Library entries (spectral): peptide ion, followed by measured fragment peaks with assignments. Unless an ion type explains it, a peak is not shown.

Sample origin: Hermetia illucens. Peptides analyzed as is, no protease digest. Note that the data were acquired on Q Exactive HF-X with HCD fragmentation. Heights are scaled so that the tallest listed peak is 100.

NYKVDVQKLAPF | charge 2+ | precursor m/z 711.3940
mz:101.071; intensity:5; ann:immonium Q
mz:120.081; intensity:10; ann:immonium F
mz:136.076; intensity:29; ann:immonium Y
mz:141.103; intensity:4; ann:internal-AP-CO
mz:169.097; intensity:10; ann:internal-AP
mz:250.119; intensity:31; ann:a2
mz:263.139; intensity:100; ann:y2
mz:278.114; intensity:8; ann:b2
mz:282.182; intensity:4; ann:internal-LAP
mz:334.178; intensity:10; ann:y3
mz:389.183; intensity:5; ann:b3-NH3
mz:406.210; intensity:4; ann:b3
mz:441.283; intensity:3; ann:internal-QKLA
mz:505.276; intensity:9; ann:b4
mz:572.840; intensity:4; ann:y10++
mz:620.301; intensity:3; ann:b5
mz:719.377; intensity:5; ann:b6
mz:847.419; intensity:5; ann:b7
mz:975.527; intensity:4; ann:b8
mz:1070.595; intensity:6; ann:b9-H2O
mz:1071.567; intensity:3; ann:b9-NH3
mz:1088.616; intensity:5; ann:b9
mz:1142.617; intensity:5; ann:b10-NH3
mz:1159.645; intensity:12; ann:b10
Conf.: near certain

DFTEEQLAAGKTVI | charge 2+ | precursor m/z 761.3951
mz:120.081; intensity:45; ann:immonium F
mz:132.102; intensity:17; ann:y1
mz:231.171; intensity:11; ann:y2
mz:235.108; intensity:100; ann:a2
mz:257.161; intensity:18; ann:internal-AGK
mz:263.103; intensity:49; ann:b2
mz:328.198; intensity:13; ann:internal-AAGK
mz:346.140; intensity:26; ann:b3-H2O
mz:358.210; intensity:12; ann:internal-AGKT
mz:360.142; intensity:17; ann:internal-TEE
mz:364.150; intensity:21; ann:b3
mz:386.243; intensity:10; ann:internal-GKTV
mz:475.183; intensity:15; ann:b4-H2O
mz:488.198; intensity:10; ann:internal-TEEQ
mz:517.341; intensity:22; ann:y5
mz:588.374; intensity:22; ann:y6
mz:622.236; intensity:13; ann:b5
mz:659.408; intensity:17; ann:y7
mz:772.494; intensity:13; ann:y8
mz:863.378; intensity:14; ann:b7
mz:1273.619; intensity:12; ann:b12-H2O
mz:1291.602; intensity:13; ann:b12
Conf.: near certain

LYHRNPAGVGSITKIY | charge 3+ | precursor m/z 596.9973
mz:136.076; intensity:88; ann:immonium Y
mz:182.081; intensity:20; ann:y1
mz:212.139; intensity:16; ann:internal-TK-H2O
mz:226.119; intensity:13; ann:internal-PAG
mz:230.150; intensity:100; ann:internal-TK
mz:249.160; intensity:52; ann:a2
mz:277.155; intensity:10; ann:b2
mz:295.166; intensity:25; ann:y2
mz:342.683; intensity:59; ann:b5++
mz:343.234; intensity:15; ann:internal-ITK
mz:359.192; intensity:27; ann:internal-GSIT
mz:391.209; intensity:31; ann:b6++
mz:414.216; intensity:11; ann:b3
mz:423.261; intensity:20; ann:y3
mz:426.728; intensity:33; ann:b7++
mz:455.239; intensity:63; ann:b8++
mz:496.273; intensity:13; ann:y10-NH3++
mz:504.773; intensity:30; ann:b9++
mz:524.311; intensity:16; ann:y4
mz:533.284; intensity:30; ann:b10++
mz:553.312; intensity:15; ann:y11++
mz:567.796; intensity:50; ann:b11-H2O++
mz:576.800; intensity:48; ann:b11++
mz:624.336; intensity:18; ann:b12-H2O++
mz:674.859; intensity:12; ann:b13-H2O++
mz:683.867; intensity:13; ann:b13++
mz:684.360; intensity:65; ann:b5
mz:747.913; intensity:11; ann:b14++
mz:756.913; intensity:11; ann:y14++
mz:781.441; intensity:18; ann:y7
mz:852.454; intensity:15; ann:b7
mz:909.472; intensity:45; ann:b8
mz:937.533; intensity:13; ann:y9
mz:980.545; intensity:12; ann:a9
mz:1008.539; intensity:16; ann:b9
mz:1134.581; intensity:13; ann:b11-H2O
Conf.: near certain

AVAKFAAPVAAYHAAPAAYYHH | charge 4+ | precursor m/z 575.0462
mz:171.113; intensity:29; ann:b2
mz:240.133; intensity:20; ann:internal-AAP
mz:268.165; intensity:30; ann:internal-APV
mz:275.125; intensity:37; ann:y2-H2O
mz:293.136; intensity:30; ann:y2
mz:339.202; intensity:16; ann:internal-AAPV
mz:372.166; intensity:19; ann:internal-AYH
mz:418.243; intensity:26; ann:internal-AKFA
mz:429.701; intensity:13; ann:y7++
mz:443.202; intensity:18; ann:internal-AAYH
mz:456.200; intensity:23; ann:y3
mz:464.193; intensity:14; ann:internal-YYH
mz:569.254; intensity:16; ann:y10++
mz:588.351; intensity:30; ann:b6
mz:619.257; intensity:17; ann:y4
mz:659.389; intensity:100; ann:b7
mz:690.299; intensity:29; ann:y5
mz:720.384; intensity:31; ann:b15++
mz:761.348; intensity:14; ann:y6
mz:858.386; intensity:50; ann:y7
mz:929.425; intensity:25; ann:y8
mz:1000.467; intensity:26; ann:y9
Conf.: near certain

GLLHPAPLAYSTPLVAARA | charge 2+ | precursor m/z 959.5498
mz:136.076; intensity:9; ann:immonium Y
mz:143.118; intensity:3; ann:a2
mz:169.097; intensity:4; ann:internal-PA
mz:171.113; intensity:4; ann:b2
mz:183.150; intensity:4; ann:internal-PL-CO
mz:211.144; intensity:5; ann:internal-PL
mz:223.156; intensity:10; ann:internal-LH-CO
mz:235.120; intensity:9; ann:internal-HP
mz:251.151; intensity:4; ann:internal-LH
mz:282.181; intensity:4; ann:internal-APL
mz:284.197; intensity:3; ann:b3
mz:306.156; intensity:4; ann:internal-HPA
mz:388.231; intensity:2; ann:y4
mz:393.261; intensity:42; ann:a4
mz:421.256; intensity:48; ann:b4
mz:450.270; intensity:2; ann:internal-PAPLA
mz:518.309; intensity:4; ann:b5
mz:561.351; intensity:6; ann:a6
mz:589.346; intensity:14; ann:b6
mz:665.381; intensity:5; ann:y13++
mz:697.439; intensity:7; ann:y7
mz:749.424; intensity:2; ann:y15++
mz:749.923; intensity:3; ann:y15++ isotope
mz:798.477; intensity:3; ann:y8
mz:808.949; intensity:12; ann:y16-H2O++
mz:817.952; intensity:5; ann:y16++
mz:885.514; intensity:6; ann:y9
mz:1048.583; intensity:8; ann:y10
mz:1119.615; intensity:7; ann:y11
mz:1329.753; intensity:32; ann:y13
mz:1400.794; intensity:10; ann:y14
mz:1497.846; intensity:100; ann:y15
Conf.: near certain